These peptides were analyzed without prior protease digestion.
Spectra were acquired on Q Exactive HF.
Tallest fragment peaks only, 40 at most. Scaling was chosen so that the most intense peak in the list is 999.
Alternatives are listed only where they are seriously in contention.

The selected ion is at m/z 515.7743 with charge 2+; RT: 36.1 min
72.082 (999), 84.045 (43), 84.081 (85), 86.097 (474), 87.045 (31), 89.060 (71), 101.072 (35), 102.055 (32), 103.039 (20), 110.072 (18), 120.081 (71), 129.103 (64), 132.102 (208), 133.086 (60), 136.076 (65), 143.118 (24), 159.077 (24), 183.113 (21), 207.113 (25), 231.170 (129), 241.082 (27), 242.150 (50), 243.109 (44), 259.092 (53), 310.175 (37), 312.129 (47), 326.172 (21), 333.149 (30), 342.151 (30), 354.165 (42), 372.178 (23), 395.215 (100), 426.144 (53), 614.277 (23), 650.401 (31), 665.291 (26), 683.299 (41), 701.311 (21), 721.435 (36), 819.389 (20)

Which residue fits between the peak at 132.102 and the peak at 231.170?
The match is valine (V): gap 99.068, residue mass 99.068.

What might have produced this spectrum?
EEIQNSVVL
ID confidence: 0.99
Next best: none found

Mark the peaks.
immonium V 72.082; immonium L/I 86.097; y1 132.102; y2 231.170; b2 259.092; int IQ 242.150; int QN 243.109; immonium E-H2O 84.045; b3-H2O 354.165; b6-H2O 683.299; immonium Q 101.072; a1 102.055; b2-H2O 241.082; b5 614.277; b3 372.178; b6 701.311

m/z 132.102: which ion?
m/z 132.102, ion y1, the last residue (L), charge 1+.

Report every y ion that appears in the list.
y1 and y2.

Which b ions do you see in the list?
b2, b3, b5 and b6.

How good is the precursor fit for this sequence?
The calculated m/z is 515.7744, so the error is -0.2 ppm.